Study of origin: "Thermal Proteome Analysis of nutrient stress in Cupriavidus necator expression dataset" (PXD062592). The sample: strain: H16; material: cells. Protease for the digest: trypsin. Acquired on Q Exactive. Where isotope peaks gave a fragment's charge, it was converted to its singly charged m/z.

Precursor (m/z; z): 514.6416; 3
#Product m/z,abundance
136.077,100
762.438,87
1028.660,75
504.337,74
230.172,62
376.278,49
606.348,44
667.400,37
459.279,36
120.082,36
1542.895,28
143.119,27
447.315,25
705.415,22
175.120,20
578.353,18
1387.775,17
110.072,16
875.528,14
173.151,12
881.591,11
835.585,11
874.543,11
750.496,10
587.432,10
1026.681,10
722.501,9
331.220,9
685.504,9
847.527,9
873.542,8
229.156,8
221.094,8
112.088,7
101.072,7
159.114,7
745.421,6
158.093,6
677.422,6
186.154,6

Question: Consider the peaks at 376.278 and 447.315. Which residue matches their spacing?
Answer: Gap: 71.037 | Match: alanine (A) | Residue mass: 71.037

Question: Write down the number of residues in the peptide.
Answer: It has 10 residues.

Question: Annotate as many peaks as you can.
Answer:
376.278: y1
447.315: y2
504.337: y3
667.400: y4
331.220: b1
459.279: b2
606.348: b3
705.415: b4
762.438: b5
875.528: b6
578.353: a3
677.422: a4
847.527: a6
221.094: YG internal
101.072: imm. Q
120.082: imm. F
136.077: imm. Y
230.172: whole tag

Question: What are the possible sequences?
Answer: [TMT6plex]-TQFVGIYGAK[TMT6plex]
P(correct): 99%
Could also be: none

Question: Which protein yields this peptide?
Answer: Aspartate--tRNA(Asp/Asn) ligase (aspS, Q0KEG8), residues 343 to 352.

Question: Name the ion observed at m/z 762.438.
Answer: Peak at m/z 762.438, assigned b5: the first 5 residues (TQFVG), charge 1+.